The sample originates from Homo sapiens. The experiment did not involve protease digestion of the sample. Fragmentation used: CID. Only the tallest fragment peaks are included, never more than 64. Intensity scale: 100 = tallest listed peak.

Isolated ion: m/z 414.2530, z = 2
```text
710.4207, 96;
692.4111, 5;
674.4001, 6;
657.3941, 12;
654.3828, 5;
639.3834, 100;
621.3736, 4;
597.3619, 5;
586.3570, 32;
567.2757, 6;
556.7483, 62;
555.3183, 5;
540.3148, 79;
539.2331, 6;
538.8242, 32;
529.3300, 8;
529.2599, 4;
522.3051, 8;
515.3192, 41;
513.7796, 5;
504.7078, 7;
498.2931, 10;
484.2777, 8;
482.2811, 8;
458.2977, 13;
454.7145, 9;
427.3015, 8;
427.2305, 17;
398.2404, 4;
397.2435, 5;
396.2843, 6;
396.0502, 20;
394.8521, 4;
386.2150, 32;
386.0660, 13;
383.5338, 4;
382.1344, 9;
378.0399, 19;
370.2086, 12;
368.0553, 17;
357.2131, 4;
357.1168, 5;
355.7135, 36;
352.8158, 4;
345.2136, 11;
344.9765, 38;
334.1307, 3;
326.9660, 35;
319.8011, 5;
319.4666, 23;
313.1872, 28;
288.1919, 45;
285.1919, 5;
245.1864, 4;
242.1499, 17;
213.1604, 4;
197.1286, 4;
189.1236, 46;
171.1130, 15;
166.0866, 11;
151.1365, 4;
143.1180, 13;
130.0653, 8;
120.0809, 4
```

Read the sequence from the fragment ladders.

The uncharged mass of the precursor at m/z 414.2530 (2+) is 826.491 Da.

Stepping through the y ions from the C-terminus, beginning from water plus a proton (19.018):
y2 189.1236: +170.1058 = possibly A + V, or G + L/I
y3 288.1919: +99.0683 = V
y5 458.2977: +170.1058 = possibly A + V, or G + L/I
y6 515.3192: +57.0215 = G
y7 586.3570: +71.0378 = A
y8 657.3941: +71.0371 = A
Last y -> MH+ (whole peptide): 170.10 = possibly A + V, or G + L/I

b series, N-terminal residue first, counted from a proton (1.007):
b2 171.1130: +170.1057 = possibly A + V, or G + L/I
b3 242.1499: +71.0369 = A
b4 313.1872: +71.0373 = A
b5 370.2086: +57.0214 = G
b6 427.2305: +57.0219 = G
b7 540.3148: +113.0843 = L/I
b8 639.3834: +99.0686 = V
b9 710.4207: +71.0373 = A
Remainder from the last b ion to MH+ minus water: 99.07 = V

Result: <170.1057>AAGGLVAV, incomplete where a mass is shown. I and L are not distinguished.

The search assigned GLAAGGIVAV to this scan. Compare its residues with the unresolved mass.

The gap of 170.1057 is GL, calculated 170.106.
Total: 826.491 Da calculated, 826.491 Da from the precursor.

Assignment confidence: 99%
Explained peaks: 189.12 y2 +AV, 288.19 y3 +V, 458.30 y5 +GI, 515.32 y6 +G, 586.36 y7 +A, 657.39 y8 +A, 171.11 b2 +GL, 242.15 b3 +A, 313.19 b4 +A, 370.21 b5 +G, 427.23 b6 +G, 540.31 b7 +I, 639.38 b8 +V, 710.42 b9 +A, 522.31 b7-H2O, 621.37 b8-H2O, 692.41 b9-H2O, 143.12 a2, 285.19 a4, 213.16 internal IV